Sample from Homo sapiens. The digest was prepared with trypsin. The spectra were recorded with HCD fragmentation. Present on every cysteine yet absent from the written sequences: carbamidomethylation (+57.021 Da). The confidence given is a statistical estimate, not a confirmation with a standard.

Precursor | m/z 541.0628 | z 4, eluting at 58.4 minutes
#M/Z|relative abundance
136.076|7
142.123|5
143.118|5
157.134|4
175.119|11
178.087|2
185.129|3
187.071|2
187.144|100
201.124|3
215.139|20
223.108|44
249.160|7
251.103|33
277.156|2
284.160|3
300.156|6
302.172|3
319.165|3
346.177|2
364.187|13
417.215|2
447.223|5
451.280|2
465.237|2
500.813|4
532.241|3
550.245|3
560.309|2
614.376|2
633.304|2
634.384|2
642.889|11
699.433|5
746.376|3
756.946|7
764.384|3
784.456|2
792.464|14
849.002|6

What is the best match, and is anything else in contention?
{"TISYIADIGNIVVLMARRR": 0.99}

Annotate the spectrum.
imm Y: 136.076
internal IA-CO: 157.134
y1: 175.119
internal IA: 185.129
internal AD: 187.071
a2: 187.144
internal IS: 201.124
b2: 215.139
internal SY-CO: 223.108
internal YI-CO: 249.160
internal SY: 251.103
internal YI: 277.156
b3-H2O: 284.160
internal IAD: 300.156
b3: 302.172
internal ISY-H2O: 346.177
internal ISY: 364.187
b4-H2O: 447.223
y7^2: 451.280
b4: 465.237
y8^2: 500.813
b5-H2O: 560.309
y10^2: 614.376
y11^2: 642.889
y12^2: 699.433
b7-H2O: 746.376
y13^2: 756.946
b7: 764.384
y14^2: 792.464
y15^2: 849.002

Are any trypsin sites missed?
Total missed: 2 (after R17 and R18).

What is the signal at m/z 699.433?
The ion y12^2 gives the peak at m/z 699.433; it corresponds to the last 12 residues (IGNIVVLMARRR), charge 2+.